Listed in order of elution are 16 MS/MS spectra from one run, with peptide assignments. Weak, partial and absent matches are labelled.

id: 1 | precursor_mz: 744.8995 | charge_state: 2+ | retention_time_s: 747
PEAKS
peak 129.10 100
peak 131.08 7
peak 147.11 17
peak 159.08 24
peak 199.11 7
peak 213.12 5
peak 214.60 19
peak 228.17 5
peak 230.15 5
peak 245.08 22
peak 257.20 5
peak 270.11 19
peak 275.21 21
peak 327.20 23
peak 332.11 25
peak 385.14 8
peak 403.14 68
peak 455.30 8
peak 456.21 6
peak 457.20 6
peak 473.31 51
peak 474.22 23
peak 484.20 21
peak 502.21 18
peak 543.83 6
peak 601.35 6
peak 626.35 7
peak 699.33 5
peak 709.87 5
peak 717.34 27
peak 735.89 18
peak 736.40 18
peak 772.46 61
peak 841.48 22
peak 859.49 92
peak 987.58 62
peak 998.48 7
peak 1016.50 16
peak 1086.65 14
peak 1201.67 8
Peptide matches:
* DADTVNIVSAEVKK | 50%
* DATDVNIVSAEVKK | 35%
* something unlisted | 15%
These differ by one swap of neighbours.
Neutral mass: 1487.784 Da
Fragment matches (best match): 147.11 = y1 +K, 275.21 = y2 +K, 987.58 = y9, 1086.65 = y10 +V, 543.83 = y10 2+, 403.14 = b4, 502.21 = b5 +V, 129.10 = y1-H2O, 257.20 = y2-H2O, 385.14 = b4-H2O, 484.20 = b5-H2O, 159.08 = a2, 474.22 = a5, 735.89 = prec-H2O 2+, 327.20 = int. VNI, 736.40 = prec-H2O 2+ M+1

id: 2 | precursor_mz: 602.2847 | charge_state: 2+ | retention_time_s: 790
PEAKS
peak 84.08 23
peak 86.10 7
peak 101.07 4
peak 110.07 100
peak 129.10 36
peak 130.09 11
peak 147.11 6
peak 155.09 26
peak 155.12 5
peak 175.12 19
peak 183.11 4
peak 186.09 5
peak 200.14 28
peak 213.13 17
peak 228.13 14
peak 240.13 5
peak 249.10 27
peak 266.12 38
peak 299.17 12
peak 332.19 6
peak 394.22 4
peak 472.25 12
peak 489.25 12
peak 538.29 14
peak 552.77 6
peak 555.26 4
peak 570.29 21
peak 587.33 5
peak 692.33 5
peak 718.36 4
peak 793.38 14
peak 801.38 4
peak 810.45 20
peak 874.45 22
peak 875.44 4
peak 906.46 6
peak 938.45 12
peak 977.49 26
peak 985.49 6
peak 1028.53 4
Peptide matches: not identified
Neutral mass: 1202.555 Da

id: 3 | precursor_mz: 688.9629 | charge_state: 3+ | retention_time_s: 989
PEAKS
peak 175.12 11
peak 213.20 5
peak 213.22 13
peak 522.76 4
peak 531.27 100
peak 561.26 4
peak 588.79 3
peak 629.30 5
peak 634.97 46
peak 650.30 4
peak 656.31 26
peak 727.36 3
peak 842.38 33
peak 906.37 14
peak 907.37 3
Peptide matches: unidentified
Neutral mass: 2063.867 Da

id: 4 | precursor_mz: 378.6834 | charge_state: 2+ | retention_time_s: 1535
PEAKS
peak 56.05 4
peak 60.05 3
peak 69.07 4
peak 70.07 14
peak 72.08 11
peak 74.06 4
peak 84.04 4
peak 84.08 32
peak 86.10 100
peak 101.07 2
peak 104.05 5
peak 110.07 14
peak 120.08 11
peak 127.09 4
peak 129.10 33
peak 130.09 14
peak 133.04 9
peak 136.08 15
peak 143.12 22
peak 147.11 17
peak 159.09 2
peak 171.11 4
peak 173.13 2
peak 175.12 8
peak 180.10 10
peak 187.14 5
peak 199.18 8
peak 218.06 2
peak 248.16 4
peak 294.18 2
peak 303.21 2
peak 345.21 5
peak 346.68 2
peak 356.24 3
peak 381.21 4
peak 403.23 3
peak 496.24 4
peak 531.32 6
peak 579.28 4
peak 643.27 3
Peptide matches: no peptide assigned
Neutral mass: 755.352 Da

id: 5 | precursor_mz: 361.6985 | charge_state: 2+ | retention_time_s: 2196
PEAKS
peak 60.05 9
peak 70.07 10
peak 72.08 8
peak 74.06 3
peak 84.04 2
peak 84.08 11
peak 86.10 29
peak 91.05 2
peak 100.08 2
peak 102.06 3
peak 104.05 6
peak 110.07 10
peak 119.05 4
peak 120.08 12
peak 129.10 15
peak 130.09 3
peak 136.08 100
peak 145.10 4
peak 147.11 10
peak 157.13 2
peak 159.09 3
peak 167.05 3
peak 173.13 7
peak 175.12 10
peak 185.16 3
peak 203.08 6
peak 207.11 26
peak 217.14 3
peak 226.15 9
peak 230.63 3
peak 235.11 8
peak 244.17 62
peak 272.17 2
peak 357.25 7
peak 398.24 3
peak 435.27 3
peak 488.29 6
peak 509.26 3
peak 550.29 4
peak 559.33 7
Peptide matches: unidentified
Neutral mass: 721.382 Da

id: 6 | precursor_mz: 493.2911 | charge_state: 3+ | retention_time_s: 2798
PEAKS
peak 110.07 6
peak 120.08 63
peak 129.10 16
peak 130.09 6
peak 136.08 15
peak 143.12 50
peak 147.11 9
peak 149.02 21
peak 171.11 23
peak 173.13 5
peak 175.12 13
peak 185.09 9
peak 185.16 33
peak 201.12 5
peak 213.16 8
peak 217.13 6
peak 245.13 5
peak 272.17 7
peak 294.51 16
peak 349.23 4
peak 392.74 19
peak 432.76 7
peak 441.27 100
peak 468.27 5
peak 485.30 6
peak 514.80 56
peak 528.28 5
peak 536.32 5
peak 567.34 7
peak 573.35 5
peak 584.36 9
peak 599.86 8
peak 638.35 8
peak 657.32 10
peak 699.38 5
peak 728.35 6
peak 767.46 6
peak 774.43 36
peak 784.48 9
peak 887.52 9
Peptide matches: no confident match
Neutral mass: 1476.851 Da

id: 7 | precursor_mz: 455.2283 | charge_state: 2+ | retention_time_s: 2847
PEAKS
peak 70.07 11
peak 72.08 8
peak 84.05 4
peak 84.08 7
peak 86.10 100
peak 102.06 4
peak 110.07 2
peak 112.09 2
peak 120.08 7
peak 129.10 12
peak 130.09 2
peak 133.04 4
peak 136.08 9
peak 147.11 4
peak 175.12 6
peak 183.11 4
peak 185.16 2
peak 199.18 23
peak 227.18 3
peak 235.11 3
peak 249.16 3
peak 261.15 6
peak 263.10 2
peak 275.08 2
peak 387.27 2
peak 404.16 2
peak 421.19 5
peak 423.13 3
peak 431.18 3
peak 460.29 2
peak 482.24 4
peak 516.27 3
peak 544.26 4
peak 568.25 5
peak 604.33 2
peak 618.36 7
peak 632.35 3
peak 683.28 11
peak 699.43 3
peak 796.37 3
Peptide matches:
* LLDFC(cam)NK | 98%
Bonds covered: 6 of 6; Source protein: NADP-dependent oxidoreductase domain-containing protein (DPMN_014309, A0A9D4S3C2); Neutral mass: 908.442 Da
Fragment matches: 147.11 = y1 +K, 261.15 = y2 +N, 421.19 = y3 +C(cam), 568.25 = y4 +F, 683.28 = y5 +D, 796.37 = y6 +L, 227.18 = b2 +LL, 129.10 = y1-H2O, 130.09 = y1-NH3, 404.16 = y3-NH3, 199.18 = a2, 235.11 = int. DF-CO, 263.10 = int. DF, 275.08 = int. C(cam)N, 423.13 = int. DFC(cam), 84.08 = immonium K-NH3, 86.10 = immonium L/I, 120.08 = immonium F, 133.04 = immonium C(cam)

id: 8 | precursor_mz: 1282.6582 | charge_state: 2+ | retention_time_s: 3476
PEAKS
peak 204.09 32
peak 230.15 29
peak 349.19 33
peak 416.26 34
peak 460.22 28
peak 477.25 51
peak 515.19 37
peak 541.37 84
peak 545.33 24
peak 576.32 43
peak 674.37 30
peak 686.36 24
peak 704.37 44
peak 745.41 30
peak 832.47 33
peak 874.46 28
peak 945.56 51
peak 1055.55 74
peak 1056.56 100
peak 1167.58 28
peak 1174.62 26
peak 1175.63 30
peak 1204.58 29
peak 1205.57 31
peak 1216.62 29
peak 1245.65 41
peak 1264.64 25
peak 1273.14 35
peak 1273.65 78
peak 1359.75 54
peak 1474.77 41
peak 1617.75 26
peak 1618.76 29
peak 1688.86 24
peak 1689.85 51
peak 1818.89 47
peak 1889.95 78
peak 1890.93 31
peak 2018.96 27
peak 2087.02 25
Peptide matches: unknown
Neutral mass: 2563.302 Da

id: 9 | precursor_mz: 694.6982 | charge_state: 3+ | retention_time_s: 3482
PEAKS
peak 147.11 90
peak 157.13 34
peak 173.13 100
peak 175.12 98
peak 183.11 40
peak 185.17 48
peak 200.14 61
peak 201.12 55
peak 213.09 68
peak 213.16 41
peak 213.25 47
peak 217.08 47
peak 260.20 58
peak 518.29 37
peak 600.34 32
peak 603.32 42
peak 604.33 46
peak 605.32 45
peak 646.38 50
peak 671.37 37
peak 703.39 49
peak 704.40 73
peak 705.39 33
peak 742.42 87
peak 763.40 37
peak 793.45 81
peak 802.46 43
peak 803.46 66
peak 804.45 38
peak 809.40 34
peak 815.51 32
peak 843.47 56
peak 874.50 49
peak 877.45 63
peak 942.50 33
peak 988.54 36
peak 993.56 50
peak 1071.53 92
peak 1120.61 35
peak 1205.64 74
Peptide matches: unassigned
Neutral mass: 2081.073 Da

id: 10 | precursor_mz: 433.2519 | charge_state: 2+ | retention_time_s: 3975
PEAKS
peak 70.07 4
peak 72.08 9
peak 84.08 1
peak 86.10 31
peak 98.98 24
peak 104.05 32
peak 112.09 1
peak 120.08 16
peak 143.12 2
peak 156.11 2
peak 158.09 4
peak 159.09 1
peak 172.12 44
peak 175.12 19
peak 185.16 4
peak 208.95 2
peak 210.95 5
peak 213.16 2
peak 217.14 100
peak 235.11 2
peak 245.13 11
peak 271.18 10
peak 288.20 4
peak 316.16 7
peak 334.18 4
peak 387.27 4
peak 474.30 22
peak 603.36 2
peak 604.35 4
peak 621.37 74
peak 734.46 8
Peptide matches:
* MLFTVVR | 75%
* something unlisted | 25%
Neutral mass: 864.489 Da
Fragment matches: 175.12 = y1 +R, 474.30 = y4 +TVV, 621.37 = y5 +F, 734.46 = y6 +L, 245.13 = b2 +ML, 158.09 = y1-NH3, 603.36 = y5-H2O, 604.35 = y5-NH3, 217.14 = a2, 72.08 = immonium V, 86.10 = immonium L/I, 104.05 = immonium M, 112.09 = immonium R-NH3, 120.08 = immonium F

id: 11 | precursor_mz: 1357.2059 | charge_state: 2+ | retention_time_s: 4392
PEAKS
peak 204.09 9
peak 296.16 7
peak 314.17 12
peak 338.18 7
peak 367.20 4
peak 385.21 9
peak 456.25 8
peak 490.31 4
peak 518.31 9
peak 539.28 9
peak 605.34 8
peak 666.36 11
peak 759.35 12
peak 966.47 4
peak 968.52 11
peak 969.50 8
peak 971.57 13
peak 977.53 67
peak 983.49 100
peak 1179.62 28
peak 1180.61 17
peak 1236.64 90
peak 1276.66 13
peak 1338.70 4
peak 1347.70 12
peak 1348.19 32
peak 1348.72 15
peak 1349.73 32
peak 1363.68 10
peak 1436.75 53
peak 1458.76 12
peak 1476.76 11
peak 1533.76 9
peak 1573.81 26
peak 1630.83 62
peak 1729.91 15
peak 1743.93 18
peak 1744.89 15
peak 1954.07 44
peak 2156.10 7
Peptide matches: unassigned
Neutral mass: 2712.397 Da

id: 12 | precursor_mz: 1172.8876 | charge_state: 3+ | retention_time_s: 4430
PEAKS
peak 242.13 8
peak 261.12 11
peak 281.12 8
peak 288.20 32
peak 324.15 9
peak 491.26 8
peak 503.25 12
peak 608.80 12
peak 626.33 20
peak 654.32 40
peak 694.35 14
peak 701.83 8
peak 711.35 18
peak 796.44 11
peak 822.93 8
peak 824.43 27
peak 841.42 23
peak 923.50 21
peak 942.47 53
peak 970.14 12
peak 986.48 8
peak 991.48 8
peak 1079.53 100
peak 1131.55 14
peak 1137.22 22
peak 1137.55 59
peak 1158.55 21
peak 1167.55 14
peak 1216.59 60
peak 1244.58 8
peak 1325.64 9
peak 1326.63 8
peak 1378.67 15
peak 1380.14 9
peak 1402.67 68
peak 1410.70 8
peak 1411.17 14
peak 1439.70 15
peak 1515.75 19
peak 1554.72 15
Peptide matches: no confident match
Neutral mass: 3515.641 Da

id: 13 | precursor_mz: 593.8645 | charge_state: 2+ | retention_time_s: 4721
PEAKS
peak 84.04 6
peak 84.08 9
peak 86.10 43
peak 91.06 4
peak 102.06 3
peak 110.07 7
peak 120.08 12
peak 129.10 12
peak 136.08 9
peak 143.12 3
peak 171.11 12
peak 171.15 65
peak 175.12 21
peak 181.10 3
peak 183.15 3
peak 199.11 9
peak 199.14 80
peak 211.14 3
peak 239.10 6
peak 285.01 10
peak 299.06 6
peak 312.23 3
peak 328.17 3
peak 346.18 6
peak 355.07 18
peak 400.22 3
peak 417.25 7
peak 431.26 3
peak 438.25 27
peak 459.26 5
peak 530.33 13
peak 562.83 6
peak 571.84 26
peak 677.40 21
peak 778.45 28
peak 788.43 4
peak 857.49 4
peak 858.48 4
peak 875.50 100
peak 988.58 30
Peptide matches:
* VVIVM(ox)LVLER | 45%
* something unlisted | 55%
Neutral mass: 1185.714 Da
Fragment matches: 175.12 = y1 +R, 417.25 = y3 +LE, 875.50 = y7, 438.25 = y7 2+, 988.58 = y8 +I, 199.14 = b2 +VV, 312.23 = b3 +I, 400.22 = y3-NH3, 857.49 = y7-H2O, 858.48 = y7-NH3, 171.15 = a2, 459.26 = int. VIVM(ox), 84.04 = immonium E-H2O, 86.10 = immonium L/I, 102.06 = immonium E

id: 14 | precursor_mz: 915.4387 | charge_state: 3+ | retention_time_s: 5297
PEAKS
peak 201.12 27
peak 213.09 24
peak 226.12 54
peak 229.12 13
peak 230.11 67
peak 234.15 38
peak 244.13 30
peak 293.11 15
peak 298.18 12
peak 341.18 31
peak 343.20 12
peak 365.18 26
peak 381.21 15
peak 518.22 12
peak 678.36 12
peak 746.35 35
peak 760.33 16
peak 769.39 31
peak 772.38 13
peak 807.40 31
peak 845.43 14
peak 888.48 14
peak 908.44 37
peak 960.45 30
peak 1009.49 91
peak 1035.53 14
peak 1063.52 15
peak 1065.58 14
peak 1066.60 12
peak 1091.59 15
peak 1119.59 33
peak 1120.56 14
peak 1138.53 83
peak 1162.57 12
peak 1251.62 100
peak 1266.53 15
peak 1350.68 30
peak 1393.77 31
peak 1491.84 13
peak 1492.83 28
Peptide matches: unassigned
Neutral mass: 2743.294 Da

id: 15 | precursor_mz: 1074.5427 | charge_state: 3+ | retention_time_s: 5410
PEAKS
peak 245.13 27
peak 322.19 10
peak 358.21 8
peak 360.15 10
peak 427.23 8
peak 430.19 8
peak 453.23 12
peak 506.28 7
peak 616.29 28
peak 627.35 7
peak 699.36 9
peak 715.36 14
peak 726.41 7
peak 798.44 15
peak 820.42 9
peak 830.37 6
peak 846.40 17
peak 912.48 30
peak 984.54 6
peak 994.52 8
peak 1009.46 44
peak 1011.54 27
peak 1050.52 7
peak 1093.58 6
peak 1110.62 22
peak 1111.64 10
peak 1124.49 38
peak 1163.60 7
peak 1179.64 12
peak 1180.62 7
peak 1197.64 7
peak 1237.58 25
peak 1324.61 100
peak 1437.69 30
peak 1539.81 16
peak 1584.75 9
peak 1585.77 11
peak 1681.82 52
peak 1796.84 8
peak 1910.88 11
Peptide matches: no reliable match
Neutral mass: 3220.606 Da
Several fragments fit a peptide of similar m/z: AALEKGEVNVVSINDPFISLDYMVYMFR, 3+, precursor 1074.21. Ions: 322.19 = y2, 453.23 = y3, 616.29 = y4, 699.36 = b7, 715.36 = y5, 846.40 = y6, 912.48 = b9, 1009.46 = y7, 1011.54 = b10, 1110.62 = b11, 1124.49 = y8, 1197.64 = b12, 1237.58 = y9, 1324.61 = y10, 1437.69 = y11, 1539.81 = b15, 1584.75 = y12, 1681.82 = y13, 1796.84 = y14, 1910.88 = y15

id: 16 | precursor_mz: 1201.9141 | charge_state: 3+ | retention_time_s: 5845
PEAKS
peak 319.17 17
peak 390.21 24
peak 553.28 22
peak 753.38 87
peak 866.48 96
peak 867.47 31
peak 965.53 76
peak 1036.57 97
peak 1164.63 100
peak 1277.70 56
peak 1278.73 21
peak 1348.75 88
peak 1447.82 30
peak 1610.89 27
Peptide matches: unknown
Neutral mass: 3602.720 Da

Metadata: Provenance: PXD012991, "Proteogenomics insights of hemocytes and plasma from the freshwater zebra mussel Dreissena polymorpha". Sample source (organism): Dreissena polymorpha. Digestion protease: trypsin. The measurements were made on Q Exactive.